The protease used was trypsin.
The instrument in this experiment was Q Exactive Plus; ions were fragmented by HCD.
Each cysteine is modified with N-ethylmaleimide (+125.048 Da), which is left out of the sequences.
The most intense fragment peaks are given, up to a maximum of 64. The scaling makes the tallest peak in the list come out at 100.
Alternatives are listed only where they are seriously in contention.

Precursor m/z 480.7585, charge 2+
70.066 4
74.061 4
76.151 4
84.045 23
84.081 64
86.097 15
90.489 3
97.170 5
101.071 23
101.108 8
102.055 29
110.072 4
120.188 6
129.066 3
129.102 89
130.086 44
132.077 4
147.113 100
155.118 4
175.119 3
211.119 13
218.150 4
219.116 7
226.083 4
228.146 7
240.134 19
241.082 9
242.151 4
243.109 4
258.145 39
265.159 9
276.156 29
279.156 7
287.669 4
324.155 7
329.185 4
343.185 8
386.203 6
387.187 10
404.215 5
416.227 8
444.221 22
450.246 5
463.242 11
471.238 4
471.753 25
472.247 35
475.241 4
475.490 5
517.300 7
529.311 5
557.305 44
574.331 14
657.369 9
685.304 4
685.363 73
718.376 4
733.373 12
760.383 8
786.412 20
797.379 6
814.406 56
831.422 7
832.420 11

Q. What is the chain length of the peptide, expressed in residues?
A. It has 8 residues.

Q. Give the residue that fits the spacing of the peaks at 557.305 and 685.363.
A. The spacing of 128.058 matches glutamine (Q), whose residue mass is 128.059.

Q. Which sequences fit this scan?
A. ARSELQEK
Confidence: 99%
Competing matches: none in contention

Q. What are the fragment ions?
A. 147.113 [y1]; 129.102 [y1-H2O]; 685.363 [b6]; 84.081 [K-NH3 immonium]; 814.406 [b7]; 557.305 [b5]; 130.086 [y1-NH3]; 258.145 [y2-H2O]; 472.247 [p-NH3(2+)]; 276.156 [y2]; 102.055 [E immonium]; 471.753 [p-H2O(2+)]; 84.045 [E-H2O immonium]; 101.071 [Q immonium]; 444.221 [b4]; 786.412 [a7]; 86.097 [L/I immonium]; 211.119 [b2-NH3]; 733.373 [y6]; 387.187 [y3-NH3]; 657.369 [a6]; 416.227 [a4]; 343.185 [b6(2+)]; 101.108 [K immonium]; 228.146 [b2]; 517.300 [y4]; 279.156 [b5(2+)]; 797.379 [b7-NH3]; 386.203 [y3-H2O]; 529.311 [a5]; 404.215 [y3]; 242.151 [internal LQ]

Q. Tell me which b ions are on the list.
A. b2, b4, b5, b6 and b7.

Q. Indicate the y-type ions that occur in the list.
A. y1, y2, y3, y4 and y6.

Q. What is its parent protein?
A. Myosin heavy chain, non-muscle (zip, Q99323), residues 1358 to 1365; number of other genes with the same peptide: 1.

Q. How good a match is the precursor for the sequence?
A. The error is -1.2 ppm relative to the theoretical m/z of 480.7591.